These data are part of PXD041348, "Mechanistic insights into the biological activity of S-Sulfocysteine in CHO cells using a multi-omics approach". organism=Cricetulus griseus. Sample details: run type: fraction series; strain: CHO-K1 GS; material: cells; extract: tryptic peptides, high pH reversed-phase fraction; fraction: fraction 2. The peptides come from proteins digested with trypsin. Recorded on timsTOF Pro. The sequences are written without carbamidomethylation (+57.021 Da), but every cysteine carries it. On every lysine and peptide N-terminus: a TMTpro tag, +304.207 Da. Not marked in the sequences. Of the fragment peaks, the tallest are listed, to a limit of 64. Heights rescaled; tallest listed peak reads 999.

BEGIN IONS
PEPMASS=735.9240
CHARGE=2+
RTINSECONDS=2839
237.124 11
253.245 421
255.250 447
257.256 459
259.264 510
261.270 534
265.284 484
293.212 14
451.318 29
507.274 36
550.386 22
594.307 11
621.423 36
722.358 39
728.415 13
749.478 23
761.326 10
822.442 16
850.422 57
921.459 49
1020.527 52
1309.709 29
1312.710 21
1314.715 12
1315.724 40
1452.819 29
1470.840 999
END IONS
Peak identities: 451.318 y1+ | 550.386 y2+ | 621.423 y3+ | 749.478 y4+ | 507.274 b2+ | 594.307 b3+ | 722.358 b4+ | 850.422 b5+ | 921.459 b6+ | 1020.527 b7+ | 1470.840 parent+
Interpretation: SDSQQAVK - probable
Modified residues: only the fixed ones | Elemental formula: C50[13C]14H109N13[15N]4O21 | Precursor error: -0.0 ppm | Bonds covered: 6 of 7 | Protein match: Sorting nexin-17 (Snx17, G3GXT9) | Location: 407-414 | Organism: Cricetulus griseus | Measured neutral mass: 1469.833 Da